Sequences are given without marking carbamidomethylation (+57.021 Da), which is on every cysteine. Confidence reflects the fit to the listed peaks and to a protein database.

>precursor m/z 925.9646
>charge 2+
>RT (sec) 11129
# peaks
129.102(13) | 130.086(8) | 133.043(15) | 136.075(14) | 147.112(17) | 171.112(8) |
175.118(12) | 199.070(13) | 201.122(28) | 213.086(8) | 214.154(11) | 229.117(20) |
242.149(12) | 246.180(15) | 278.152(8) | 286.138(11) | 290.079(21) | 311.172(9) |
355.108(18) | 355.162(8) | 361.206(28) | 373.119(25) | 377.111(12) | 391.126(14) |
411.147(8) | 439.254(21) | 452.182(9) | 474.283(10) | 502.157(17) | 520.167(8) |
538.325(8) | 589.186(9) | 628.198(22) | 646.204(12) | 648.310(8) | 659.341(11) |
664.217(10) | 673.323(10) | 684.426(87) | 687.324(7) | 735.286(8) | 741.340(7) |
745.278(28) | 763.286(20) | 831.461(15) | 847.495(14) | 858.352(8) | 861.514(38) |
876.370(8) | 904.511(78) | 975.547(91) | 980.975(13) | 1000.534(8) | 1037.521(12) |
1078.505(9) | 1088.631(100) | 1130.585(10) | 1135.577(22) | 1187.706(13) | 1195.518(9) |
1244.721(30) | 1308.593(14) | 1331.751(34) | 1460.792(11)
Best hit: ETCESGVIAGYPLIDVK
Reliability: uncertain
Competing matches: ETCESGVLAGYPLIDVK, uncertain
These differ only by I and L, which have the same mass.
Observed mass: 1849.915 Da
Explained peaks for the leading candidate: 147.112 y1 +K, 246.180 y2 +V, 361.206 y3 +D, 684.426 y6 +PLI, 847.495 y7 +Y, 904.511 y8 +G, 975.547 y9 +A, 1088.631 y10 +I, 1187.706 y11 +V, 1244.721 y12 +G, 1331.751 y13 +S, 1460.792 y14 +E, 391.126 b3 +ETC, 520.167 b4 +E, 664.217 b6 +SG, 763.286 b7 +V, 876.370 b8 +I, 129.102 y1-H2O, 130.086 y1-NH3, 213.086 b2-H2O, 373.119 b3-H2O, 502.157 b4-H2O, 589.186 b5-H2O, 646.204 b6-H2O, 745.278 b7-H2O, 201.122 int(ID-CO), 229.117 int(ID), 242.149 int(IAG), 290.079 int(CE), 377.111 int(CES), 439.254 int(PLID), 538.325 int(PLIDV), 133.043 immonium C(cam), 136.075 immonium Y

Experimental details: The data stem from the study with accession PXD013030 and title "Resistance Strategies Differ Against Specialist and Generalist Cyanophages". The sample: organism: Synechococcus; treatment: cyanophage infection. The peptides result from digestion with trypsin. These are HCD spectra acquired on Q Exactive.